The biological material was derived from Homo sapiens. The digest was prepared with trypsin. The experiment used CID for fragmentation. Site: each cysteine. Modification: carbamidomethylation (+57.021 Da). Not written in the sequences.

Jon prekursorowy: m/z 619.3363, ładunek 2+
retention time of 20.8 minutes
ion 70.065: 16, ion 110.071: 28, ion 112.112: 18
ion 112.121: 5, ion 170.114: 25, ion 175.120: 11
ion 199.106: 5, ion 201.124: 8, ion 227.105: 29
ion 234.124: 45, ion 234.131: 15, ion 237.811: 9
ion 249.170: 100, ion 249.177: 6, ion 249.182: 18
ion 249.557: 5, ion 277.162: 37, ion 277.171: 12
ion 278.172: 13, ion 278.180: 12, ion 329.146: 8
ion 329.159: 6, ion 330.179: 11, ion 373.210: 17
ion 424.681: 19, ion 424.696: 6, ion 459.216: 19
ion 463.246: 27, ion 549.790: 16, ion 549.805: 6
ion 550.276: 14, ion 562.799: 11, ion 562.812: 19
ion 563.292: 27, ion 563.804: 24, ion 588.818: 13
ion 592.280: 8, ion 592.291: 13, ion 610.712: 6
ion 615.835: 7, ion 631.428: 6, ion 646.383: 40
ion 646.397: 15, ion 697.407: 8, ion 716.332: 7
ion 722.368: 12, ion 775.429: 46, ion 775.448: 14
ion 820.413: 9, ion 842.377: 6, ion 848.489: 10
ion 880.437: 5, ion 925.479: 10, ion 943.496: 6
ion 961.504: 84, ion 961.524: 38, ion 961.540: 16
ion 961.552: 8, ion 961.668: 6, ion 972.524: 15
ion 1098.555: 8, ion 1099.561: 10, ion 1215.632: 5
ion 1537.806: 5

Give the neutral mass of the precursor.
1236.658 Da, from (m/z − 1.00728) × 2.

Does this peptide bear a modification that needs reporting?
Yep: an acetaldehyde adduct on the N-terminus.

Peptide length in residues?
Peptide length = 10 residues.

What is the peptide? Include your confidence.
{"[+26.0157]-IHWESASLLR": "85%", "something unlisted": "15%"}

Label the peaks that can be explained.
- a2, 249.170
- y8, 961.504
- y7, 775.429
- y6, 646.383
- b2, 277.162
- immonium H, 110.071
- b3, 463.246
- a1, 112.112
- y9^2+, 549.790
- b4, 592.291
- y1, 175.120
- y9 isotope, 1099.561
- int(SL), 201.124
- y9, 1098.555
- y8-H2O, 943.496

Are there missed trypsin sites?
No.

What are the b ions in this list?
b2, b3 and b4.

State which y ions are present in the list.
y1, y6, y7, y8 and y9.